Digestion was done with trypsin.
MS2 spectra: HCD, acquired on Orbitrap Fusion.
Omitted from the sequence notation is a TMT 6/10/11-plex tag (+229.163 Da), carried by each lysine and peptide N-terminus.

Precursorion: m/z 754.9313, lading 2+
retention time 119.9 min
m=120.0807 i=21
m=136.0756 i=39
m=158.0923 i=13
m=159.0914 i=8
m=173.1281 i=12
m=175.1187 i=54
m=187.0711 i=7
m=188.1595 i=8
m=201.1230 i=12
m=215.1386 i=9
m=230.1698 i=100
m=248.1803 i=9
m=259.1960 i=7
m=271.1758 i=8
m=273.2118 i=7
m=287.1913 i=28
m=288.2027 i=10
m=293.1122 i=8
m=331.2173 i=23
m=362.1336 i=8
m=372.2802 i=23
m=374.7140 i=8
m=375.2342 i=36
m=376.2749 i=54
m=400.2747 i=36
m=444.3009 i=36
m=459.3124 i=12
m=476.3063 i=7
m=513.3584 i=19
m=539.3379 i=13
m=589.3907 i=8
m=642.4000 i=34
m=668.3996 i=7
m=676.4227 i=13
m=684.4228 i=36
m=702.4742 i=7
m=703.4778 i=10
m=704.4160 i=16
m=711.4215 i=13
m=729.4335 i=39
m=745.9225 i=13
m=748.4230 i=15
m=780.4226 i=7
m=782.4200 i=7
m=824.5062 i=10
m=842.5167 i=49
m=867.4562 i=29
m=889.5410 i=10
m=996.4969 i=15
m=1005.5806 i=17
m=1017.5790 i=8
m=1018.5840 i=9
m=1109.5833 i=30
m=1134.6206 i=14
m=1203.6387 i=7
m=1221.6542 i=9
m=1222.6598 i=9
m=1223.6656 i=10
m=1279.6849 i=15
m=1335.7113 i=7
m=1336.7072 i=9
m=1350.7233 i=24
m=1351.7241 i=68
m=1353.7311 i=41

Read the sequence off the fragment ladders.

The precursor is at m/z 754.9313, its charge is 2+, and its neutral mass is 1507.848 Da.

y ions in order from the C-terminus, measured from water plus a proton (19.018):
y1 175.1187: +156.1009 = R
y2 288.2027: +113.0840 = L/I
y3 375.2342: +87.0315 = S
y? 780.4226: +405.1884 = an unassigned stretch
y? 867.4562: +87.0336 = S
y? 996.4969: +129.0407 = E
y? 1109.5833: +113.0864 = L/I
y? 1222.6598: +113.0765 = L/I
What is left from the last y ion to MH+: 286.20 = G with the terminal +229.16

From a start of one proton (1.007), the b ions read from the N-terminal end:
b1 287.1913: +286.1840 = G with the terminal +229.16
b2 400.2747: +113.0834 = L/I
b3 513.3584: +113.0837 = L/I
b4 642.4000: +129.0416 = E
b5 729.4335: +87.0335 = S
b6 842.5167: +113.0832 = L/I
b7 1005.5806: +163.0639 = Y
b8 1134.6206: +129.0400 = E
b9 1221.6542: +87.0336 = S
Beyond the last b ion, up to the whole peptide (MH+, less water): 269.19 = perhaps L/I + R (order unknown)

Match: GLLESLYESIR, calculated mass 1507.845 Da. Note that the steps do not separate L from I.

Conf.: 0.99
Peak assignments:
136.0756 → imm. Y
158.0923 → y1-NH3
173.1281 → internal-SL-CO
175.1187 → y1
201.1230 → internal-SL
230.1698 → cleaved tag
259.1960 → a1
271.1758 → y2-NH3
287.1913 → b1
288.2027 → y2
293.1122 → internal-YE
372.2802 → a2
375.2342 → y3
400.2747 → b2
513.3584 → b3
642.4000 → b4
711.4215 → b5-H2O
729.4335 → b5
745.9225 → precursor-H2O++
780.4226 → y6
824.5062 → b6-H2O
842.5167 → b6
867.4562 → y7
996.4969 → y8
1005.5806 → b7
1109.5833 → y9
1134.6206 → b8
1203.6387 → b9-H2O
1221.6542 → b9
1222.6598 → y10
1223.6656 → y10 iso1